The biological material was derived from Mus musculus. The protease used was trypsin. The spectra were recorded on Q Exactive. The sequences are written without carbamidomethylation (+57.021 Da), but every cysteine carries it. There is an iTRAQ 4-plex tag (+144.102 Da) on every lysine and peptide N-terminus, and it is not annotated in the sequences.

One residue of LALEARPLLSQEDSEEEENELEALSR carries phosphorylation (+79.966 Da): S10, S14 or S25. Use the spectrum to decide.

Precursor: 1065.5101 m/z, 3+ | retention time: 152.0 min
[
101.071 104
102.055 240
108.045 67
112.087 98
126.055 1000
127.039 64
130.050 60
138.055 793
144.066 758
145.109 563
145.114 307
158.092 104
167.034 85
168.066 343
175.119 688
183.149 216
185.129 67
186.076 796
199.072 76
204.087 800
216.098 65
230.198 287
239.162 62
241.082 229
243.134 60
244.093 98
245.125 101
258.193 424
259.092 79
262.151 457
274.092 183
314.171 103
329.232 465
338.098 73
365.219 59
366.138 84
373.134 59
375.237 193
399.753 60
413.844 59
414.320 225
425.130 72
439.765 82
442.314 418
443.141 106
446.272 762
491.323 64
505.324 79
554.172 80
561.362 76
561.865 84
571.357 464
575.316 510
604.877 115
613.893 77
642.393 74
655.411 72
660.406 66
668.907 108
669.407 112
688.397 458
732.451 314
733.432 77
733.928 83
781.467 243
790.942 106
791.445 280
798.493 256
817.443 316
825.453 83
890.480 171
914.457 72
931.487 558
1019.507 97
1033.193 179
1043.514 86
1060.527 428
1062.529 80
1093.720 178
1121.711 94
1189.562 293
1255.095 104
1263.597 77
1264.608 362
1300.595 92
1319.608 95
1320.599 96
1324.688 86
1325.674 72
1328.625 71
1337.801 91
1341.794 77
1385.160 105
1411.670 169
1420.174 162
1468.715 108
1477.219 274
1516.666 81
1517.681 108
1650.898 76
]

The position is S14, as in LALEARPLLSQEDS(ph)EEEENELEALSR. It is S14, and not S10, that fits b10^2 at 604.877, b11^2 at 668.907 and b13^2 at 790.942. On the basis of y4 at 446.272, y5 at 575.316 and y8 at 931.487, the site that fits is S14, not S25.

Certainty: high
Fragment matches: 446.272 y4, 175.119 y1, 145.109 whole tag, 931.487 y8, 575.316 y5, 329.232 b2, 571.357 b4, 688.397 y6, 262.151 y2, 1060.527 y9, 258.193 b1, 442.314 b3, 817.443 y7, 1189.562 y10, 230.198 a1, 798.493 b6, 781.467 b6-NH3, 102.055 imm. E, 241.082 EE-H2O internal, 414.320 a3, 375.237 y3, 1093.720 a9, 1420.174 y25-H3PO4^2, 604.877 b10^2, 669.407 b11^2 iso1, 668.907 b11^2, 1517.681 y13-H3PO4 iso1, 790.942 b13^2, 101.071 imm. Q, 158.092 y1-NH3, 314.171 ALE internal, 245.125 y2-NH3, 112.087 imm. R-NH3, 244.093 EN internal, 1121.711 b9, 1300.595 y11-H2O, 561.865 b9^2 iso1, 733.928 b12^2 iso1, 825.453 b14-H3PO4^2, 439.765 b7-NH3^2, 1516.666 y13-H3PO4, 259.092 EE internal, 733.432 b12^2, 1263.597 y22-H3PO4^2, 561.362 b9^2, 642.393 b5, 914.457 y8-NH3, 185.129 AL internal, 216.098 SQ internal, 399.753 b6^2, 243.134 LE internal, 373.134 QED internal